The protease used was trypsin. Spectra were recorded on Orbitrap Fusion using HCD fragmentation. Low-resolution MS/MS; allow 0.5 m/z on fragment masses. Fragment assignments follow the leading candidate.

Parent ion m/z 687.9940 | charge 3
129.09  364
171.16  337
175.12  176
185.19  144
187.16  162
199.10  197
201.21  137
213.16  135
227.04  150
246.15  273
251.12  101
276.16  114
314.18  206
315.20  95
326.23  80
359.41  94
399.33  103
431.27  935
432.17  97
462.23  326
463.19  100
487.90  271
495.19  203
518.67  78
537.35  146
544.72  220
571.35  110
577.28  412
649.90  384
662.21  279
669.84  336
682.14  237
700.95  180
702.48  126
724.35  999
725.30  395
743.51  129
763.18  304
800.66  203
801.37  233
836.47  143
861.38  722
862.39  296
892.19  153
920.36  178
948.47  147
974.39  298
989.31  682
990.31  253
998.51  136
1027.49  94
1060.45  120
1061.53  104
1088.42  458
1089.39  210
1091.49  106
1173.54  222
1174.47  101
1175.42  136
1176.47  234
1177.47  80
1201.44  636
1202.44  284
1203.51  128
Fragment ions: y1 +R (175.12), y4 +ISS (462.23), y5 +D (577.28), y6 +F (724.35), y7 +H (861.38), y8^2 +L (487.90), y9^2 +V (537.35), y12^2 +TPE (700.95), y17^3 (649.90), b6 (662.21), b7 +T (763.18), b9 +PE (989.31), b9^2 (495.19), b10 +V (1088.42), b10^2 (544.72), b11 +L (1201.44), b12^2 +H (669.84), b13^2 +F (743.51), y8 or y17^2 (974.39), parent-H2O^3 (682.14), y4 M+1 (463.19), y6 M+1 (725.30), y7 M+1 (862.39), b9 M+1 (990.31), b10 M+1 (1089.39), b11 M+1 (1202.44)
Candidates, best first:
* DSMRGDTPEVLHFDISSR [99%]
Formula: C86H136N26O31S | Precursor error: +0.8 ppm | Bonds covered: 10 of 17 | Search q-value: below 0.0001 | Neutral mass: 2060.960 Da